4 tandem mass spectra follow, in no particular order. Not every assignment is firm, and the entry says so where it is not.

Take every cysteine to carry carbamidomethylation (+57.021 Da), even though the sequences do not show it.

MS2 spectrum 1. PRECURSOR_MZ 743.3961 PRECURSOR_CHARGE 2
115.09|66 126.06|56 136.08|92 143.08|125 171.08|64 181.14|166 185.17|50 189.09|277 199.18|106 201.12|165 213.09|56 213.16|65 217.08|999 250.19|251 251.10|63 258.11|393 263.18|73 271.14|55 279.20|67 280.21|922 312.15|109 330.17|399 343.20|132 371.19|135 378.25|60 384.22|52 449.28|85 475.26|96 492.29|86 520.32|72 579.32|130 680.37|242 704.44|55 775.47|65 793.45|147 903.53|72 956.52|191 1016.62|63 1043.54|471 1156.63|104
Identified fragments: 1043.54 is y9; 1156.63 is y10 +I; 201.12 is b2 +IS; 330.17 is b3 +E; 371.19 is y7-H2O++; 312.15 is b3-H2O
Best hit: ISEIRQM(ox)SGAHIK - 0.90
Backbone bonds with an ion: 3 of 12 | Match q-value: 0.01 | Neutral mass: 1484.778 Da

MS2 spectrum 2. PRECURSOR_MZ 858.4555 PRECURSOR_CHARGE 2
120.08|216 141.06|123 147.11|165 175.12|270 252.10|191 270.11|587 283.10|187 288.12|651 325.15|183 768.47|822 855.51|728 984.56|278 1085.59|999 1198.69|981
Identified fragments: 175.12 is y1 +R; 768.47 is y7; 855.51 is y8 +S; 984.56 is y9 +E; 1085.59 is y10 +T; 1198.69 is y11 +I; 288.12 is b3 +EAS; 270.11 is b3-H2O
Best hit: EASMVITESPAALQLR - 0.90
Backbone bonds with an ion: 7 of 15 | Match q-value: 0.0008 | Neutral mass: 1714.896 Da

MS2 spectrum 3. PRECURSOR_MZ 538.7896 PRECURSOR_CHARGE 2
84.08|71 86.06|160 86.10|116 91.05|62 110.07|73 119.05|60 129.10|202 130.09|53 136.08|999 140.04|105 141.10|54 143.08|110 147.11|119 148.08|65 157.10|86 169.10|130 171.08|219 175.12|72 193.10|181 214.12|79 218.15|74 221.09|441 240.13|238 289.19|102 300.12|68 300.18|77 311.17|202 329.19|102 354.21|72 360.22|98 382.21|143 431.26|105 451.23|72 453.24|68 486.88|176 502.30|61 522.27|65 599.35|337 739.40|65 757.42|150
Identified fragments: 147.11 is y1 +K; 218.15 is y2 +A; 289.19 is y3 +A; 360.22 is y4 +A; 431.26 is y5 +A; 502.30 is y6 +A; 599.35 is y7 +P; 300.18 is y7++; 757.42 is y9 +GT; 221.09 is b2 +YG; 129.10 is y1-H2O; 130.09 is y1-NH3; 739.40 is y9-H2O; 193.10 is a2; 141.10 is int PA-CO; 143.08 is int AA; 157.10 is int GV; 169.10 is int PA; 214.12 is int GVG; 240.13 is int PAA; 311.17 is int PAAA; 382.21 is int PAAAA; 453.24 is int PAAAAA; 84.08 is immonium K-NH3; 136.08 is immonium Y
Best hit: YGVGTPAAAAAK - 0.99
Backbone bonds with an ion: 9 of 11 | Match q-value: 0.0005 | Neutral mass: 1075.565 Da

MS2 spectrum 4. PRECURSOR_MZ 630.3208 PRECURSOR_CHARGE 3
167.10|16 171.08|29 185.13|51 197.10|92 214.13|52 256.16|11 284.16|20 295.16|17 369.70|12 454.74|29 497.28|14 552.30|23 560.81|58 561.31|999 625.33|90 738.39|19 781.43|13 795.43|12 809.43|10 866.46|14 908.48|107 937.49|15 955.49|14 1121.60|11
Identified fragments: 1121.60 is y9; 561.31 is y9++; 552.30 is y9-H2O++; 185.13 is int AI
Best hit: ADIYSFAITLWQMTTK - 0.25
Neutral mass: 1887.941 Da

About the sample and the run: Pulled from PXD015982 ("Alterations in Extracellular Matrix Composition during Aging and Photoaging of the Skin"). The origin of the sample is Homo sapiens. Proteins were subjected to digestion with trypsin. Instrument of acquisition: LTQ Orbitrap Velos.